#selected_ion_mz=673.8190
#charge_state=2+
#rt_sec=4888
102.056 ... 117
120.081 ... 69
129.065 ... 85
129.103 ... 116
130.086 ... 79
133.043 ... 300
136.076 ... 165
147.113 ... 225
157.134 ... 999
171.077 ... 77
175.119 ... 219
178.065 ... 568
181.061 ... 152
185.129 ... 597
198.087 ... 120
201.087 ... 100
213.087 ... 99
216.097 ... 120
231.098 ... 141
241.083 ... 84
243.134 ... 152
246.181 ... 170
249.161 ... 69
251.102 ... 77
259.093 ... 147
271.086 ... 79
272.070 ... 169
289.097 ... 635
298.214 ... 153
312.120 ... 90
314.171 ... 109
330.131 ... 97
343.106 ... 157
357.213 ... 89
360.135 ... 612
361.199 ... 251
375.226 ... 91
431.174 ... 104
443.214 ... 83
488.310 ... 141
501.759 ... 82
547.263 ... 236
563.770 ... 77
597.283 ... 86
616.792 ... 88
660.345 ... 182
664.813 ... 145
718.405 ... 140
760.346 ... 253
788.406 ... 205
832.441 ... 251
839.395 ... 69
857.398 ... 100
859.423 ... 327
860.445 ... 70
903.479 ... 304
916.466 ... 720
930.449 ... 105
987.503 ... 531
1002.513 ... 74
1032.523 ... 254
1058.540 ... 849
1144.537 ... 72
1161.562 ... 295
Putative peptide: C(+57.02)QAAGAQLGEWR
Posterior probability: 99%
Intensity explained: 42% | From protein: IgGFc-binding protein (FCGBP, Q9Y6R7) | Protein positions: 4719-4730 | Protein's organism: Homo sapiens | Stretches of unproven order: C1-Q2, G5-A6
Annotation: immonium E (102.056) | AG internal (129.065) | a1 (133.043) | y1 (175.119) | b2-H2O (271.086) | b2-NH3 (272.070) | b2 (289.097) | b3-NH3 (343.106) | b3 (360.135) | y2 (361.199) | b4 (431.174) | y4 (547.263) | y5 (660.345) | prec-H2O(2+) (664.813) | y6 (788.406) | b9 (857.398) | y8 (916.466) | y9 (987.503) | y10 (1058.540)

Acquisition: Sample source (organism): Homo sapiens. Sample conditions: material: colorectal tissue, microdissected cells (FFPE); clinical group: normal mucosa. Fragmentation | HCD.